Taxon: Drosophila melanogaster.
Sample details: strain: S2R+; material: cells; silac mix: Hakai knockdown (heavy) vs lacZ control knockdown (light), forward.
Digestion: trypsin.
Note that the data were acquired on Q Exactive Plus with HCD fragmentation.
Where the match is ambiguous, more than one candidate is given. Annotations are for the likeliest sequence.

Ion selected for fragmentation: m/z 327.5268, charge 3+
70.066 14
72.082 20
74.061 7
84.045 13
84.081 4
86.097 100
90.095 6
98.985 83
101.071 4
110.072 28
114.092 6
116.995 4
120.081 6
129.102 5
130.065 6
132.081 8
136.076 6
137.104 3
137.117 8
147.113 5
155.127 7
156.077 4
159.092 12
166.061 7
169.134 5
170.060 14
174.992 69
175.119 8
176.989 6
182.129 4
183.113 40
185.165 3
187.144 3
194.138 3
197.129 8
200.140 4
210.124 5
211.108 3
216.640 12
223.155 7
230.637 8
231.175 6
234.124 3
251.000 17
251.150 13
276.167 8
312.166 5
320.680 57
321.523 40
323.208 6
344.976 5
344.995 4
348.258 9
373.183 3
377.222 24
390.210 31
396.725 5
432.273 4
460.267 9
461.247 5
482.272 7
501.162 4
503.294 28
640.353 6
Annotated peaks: 72.082 -> imm(V); 74.061 -> imm(T); 84.045 -> imm(Q-NH3); 86.097 -> imm(L/I); 101.071 -> a1+; 110.072 -> imm(H); 175.119 -> y1+; 200.140 -> a2+; 210.124 -> b2-H2O+; 211.108 -> b2-NH3+; 223.155 -> int. IH-CO; 230.637 -> b4-H2O++; 251.150 -> int. IH; 276.167 -> y2+; 312.166 -> y5-NH3++; 320.680 -> y5++; 321.523 -> prec-H2O+++; 323.208 -> b3-H2O+; 373.183 -> y3-NH3+; 377.222 -> y6++; 390.210 -> y3+; 460.267 -> b4-H2O+; 461.247 -> b4-NH3+; 503.294 -> y4+; 640.353 -> y5+
Candidate: QVIHINTR
Estimated probability: 99%
Not ruled out: none close
PTMs: none; Chemical formula: C42H73N15O12; Precursor error: +2.3 ppm; Bond coverage: 6 of 7; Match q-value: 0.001; Precursor neutral mass: 979.559 Da